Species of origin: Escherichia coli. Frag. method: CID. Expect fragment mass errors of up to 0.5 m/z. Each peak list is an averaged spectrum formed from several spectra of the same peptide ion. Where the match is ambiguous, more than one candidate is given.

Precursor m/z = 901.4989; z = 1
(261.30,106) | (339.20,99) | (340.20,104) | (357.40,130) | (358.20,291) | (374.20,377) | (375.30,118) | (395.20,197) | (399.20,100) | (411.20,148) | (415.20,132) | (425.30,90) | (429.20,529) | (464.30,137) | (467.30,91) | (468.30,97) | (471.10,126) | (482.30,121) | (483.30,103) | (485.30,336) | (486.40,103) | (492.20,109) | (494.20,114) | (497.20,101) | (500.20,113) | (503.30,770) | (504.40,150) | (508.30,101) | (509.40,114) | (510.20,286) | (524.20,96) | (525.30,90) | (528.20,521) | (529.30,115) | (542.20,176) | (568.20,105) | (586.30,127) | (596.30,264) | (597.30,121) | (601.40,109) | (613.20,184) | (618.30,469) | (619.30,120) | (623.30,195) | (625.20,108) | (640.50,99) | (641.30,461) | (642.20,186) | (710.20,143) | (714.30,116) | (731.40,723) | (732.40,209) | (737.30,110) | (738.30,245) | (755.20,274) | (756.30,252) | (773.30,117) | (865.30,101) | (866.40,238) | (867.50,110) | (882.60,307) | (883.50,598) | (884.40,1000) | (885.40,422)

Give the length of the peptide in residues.
Residues: 8.

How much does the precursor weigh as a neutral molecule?
900.492 Da, calculated as (m/z − 1.00728) × 1.

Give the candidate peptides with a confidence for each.
AVLDELNK
Certainty: 99%

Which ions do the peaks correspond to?
374.20  y3
503.30  y4
618.30  y5
731.40  y6
399.20  b4
528.20  b5
641.30  b6
485.30  y4-H2O
510.20  b5-H2O
623.30  b6-H2O
737.30  b7-H2O
500.20  a5
883.50  prec-H2O
884.40  prec-NH3
375.30  y3 M+1
486.40  y4-H2O M+1
504.40  y4 M+1
529.30  b5 M+1
619.30  y5 M+1
642.20  b6 M+1
732.40  y6 M+1

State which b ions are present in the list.
b4, b5 and b6.

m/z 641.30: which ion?
Peak at m/z 641.30, assigned b6: the first 6 residues (AVLDEL), charge 1+.

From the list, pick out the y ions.
y3, y4, y5 and y6.